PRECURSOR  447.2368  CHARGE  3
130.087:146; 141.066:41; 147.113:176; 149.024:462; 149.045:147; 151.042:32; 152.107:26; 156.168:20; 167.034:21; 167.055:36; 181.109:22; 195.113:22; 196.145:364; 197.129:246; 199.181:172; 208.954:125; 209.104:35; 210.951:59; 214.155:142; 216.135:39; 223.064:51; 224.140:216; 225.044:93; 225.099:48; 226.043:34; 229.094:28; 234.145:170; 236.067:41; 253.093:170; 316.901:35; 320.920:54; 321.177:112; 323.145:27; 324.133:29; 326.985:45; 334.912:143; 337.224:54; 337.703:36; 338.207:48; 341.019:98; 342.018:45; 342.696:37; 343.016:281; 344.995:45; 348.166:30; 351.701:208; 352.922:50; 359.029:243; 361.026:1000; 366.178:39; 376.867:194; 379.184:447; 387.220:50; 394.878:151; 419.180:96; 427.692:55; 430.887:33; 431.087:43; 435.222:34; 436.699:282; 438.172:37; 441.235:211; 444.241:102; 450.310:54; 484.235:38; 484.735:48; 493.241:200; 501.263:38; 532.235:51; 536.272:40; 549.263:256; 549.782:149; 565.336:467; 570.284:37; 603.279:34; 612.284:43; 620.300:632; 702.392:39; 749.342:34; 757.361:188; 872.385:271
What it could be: {"QLLLDHANNSSK": "99%"}
Mods: none
Elemental formula: C56H94N18O20
Intensity explained: 52%
Cleavages seen: 10 of 11
Species: Mus musculus
Stretches of unproven order: Q1-L2
Ion assignments: 130.087: y1-NH3; 147.113: y1; 181.109: internal-HA-CO; 209.104: internal-HA; 214.155: a2; 216.135: y2-H2O; 224.140: b2-H2O; 225.099: internal-DH-CO; 229.094: internal-NN; 234.145: y2; 253.093: internal-DH; 321.177: y3; 323.145: internal-HAN; 324.133: internal-DHA; 337.224: b3-H2O; 338.207: b3-NH3; 351.701: b6-H2O++; 366.178: internal-LDH; 379.184: y7++; 387.220: b7-H2O++; 427.692: y8-H2O++; 435.222: y4; 436.699: y8++; 438.172: internal-DHAN; 441.235: p-H2O+++; 444.241: b8-H2O++; 450.310: b4-H2O; 484.235: y9-H2O++; 493.241: y9++; 501.263: b9-H2O++; 532.235: y5-NH3; 549.263: y5; 549.782: y10++; 565.336: b5-H2O; 603.279: y6-NH3; 620.300: y6; 702.392: b6-H2O; 757.361: y7; 872.385: y8

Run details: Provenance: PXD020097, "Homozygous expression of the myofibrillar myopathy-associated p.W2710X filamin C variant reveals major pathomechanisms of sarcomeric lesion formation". Sample origin: Mus musculus. Sample conditions: material: soleus muscle fiber sarcoplasm, laser-microdissected; extract: tryptic digest. enzyme=trypsin. The mass spectrometer used for acquisition was Q Exactive.